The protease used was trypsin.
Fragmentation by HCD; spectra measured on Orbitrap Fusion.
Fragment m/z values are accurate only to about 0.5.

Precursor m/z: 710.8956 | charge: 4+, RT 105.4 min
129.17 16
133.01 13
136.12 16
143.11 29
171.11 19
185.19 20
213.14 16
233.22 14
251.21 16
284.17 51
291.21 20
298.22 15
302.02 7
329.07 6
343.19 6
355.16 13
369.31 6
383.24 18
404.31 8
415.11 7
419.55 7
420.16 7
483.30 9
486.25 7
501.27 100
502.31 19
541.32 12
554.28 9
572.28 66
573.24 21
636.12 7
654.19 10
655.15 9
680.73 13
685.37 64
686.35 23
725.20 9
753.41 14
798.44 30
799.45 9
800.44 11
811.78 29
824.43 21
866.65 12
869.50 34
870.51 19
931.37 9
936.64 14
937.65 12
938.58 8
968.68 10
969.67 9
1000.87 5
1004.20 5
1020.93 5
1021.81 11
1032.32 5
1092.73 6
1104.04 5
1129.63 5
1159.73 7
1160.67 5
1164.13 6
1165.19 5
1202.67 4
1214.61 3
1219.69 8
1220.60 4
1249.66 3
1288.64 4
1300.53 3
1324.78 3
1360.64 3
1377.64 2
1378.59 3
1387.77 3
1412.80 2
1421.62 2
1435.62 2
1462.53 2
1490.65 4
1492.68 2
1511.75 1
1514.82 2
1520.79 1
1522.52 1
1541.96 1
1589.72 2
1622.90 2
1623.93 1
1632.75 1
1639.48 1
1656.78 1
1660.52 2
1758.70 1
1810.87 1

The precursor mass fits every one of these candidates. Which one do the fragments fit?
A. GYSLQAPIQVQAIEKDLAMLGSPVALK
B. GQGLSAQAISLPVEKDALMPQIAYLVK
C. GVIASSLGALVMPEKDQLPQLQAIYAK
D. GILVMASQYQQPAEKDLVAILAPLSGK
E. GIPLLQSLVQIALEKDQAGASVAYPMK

Select D (GILVMASQYQQPAEKDLVAILAPLSGK). Series b and y, matched ions: 1 for A, 7 for B, 7 for C, 24 for D and 3 for E.

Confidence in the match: secure, 99%
Identified fragments:
y5+: 501.27
y6+: 572.28
y7+: 685.37
b3+: 284.17
y9+: 869.50
y8+: 798.44
a2+: 143.11
y16++: 811.78
y7+ 13C: 686.35
y6+ 13C: 573.24
y3+: 291.21
y5+ 13C: 502.31
b2+: 171.11
y9+ 13C: 870.51
b4+: 383.24
Imm-Y: 136.12
y5++: 251.21
y17-H2O++: 866.65
y11++ or y16+++: 541.32
b8+: 800.44
y10+: 968.68
y8+ 13C: 799.45
y5-H2O+: 483.30
y6-H2O+: 554.28
y4+: 404.31
a5+: 486.25
y7++: 343.19
y22++: 1164.13
y19++: 1020.93
a12+: 1288.64
y13+: 1324.78
b13+: 1387.77